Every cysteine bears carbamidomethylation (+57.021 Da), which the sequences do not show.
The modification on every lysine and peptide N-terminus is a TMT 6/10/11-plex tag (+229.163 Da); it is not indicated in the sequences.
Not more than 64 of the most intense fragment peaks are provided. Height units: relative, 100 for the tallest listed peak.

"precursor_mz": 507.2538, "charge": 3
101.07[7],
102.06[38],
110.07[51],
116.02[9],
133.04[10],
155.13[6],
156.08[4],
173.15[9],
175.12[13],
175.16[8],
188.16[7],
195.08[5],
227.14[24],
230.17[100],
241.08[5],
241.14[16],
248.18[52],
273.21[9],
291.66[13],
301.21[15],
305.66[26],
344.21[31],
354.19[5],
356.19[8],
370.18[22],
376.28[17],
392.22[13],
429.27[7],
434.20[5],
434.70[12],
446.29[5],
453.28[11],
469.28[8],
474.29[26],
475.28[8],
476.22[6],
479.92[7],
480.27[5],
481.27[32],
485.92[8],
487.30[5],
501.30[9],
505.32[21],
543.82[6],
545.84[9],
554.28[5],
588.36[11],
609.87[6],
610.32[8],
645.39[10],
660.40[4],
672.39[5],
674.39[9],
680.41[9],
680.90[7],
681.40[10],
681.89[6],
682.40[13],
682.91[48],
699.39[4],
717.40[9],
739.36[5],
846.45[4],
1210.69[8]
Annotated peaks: y2 at 505.32; b1 at 344.21; b2 at 481.27; b2(2+) at 241.14; b3 at 610.32; b3(2+) at 305.66; b4 at 739.36; b4(2+) at 370.18; b5(2+) at 434.70; y2-18 at 487.30; y3-64 at 588.36; y4-64 at 717.40; a2 at 453.28; precursor-64(3+) at 485.92; imm(E) at 102.06; imm(H) at 110.07; tag ion at 230.17
Putative peptide: NHEEEM(+15.99)KE - 0.98
Mods: oxidation on M6; Chemical formula: C57[13C]8H104N14[15N]2O23S; Error: +0.4 ppm; Bonds covered: 6 of 7

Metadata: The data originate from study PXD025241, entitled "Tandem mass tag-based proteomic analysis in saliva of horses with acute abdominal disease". The sample originates from Equus caballus. The sample: material: saliva; mixed conditions: acute abdominal disease and healthy horses with pooled internal standard. Proteolytic enzyme: trypsin. Which instrument? Q Exactive Plus.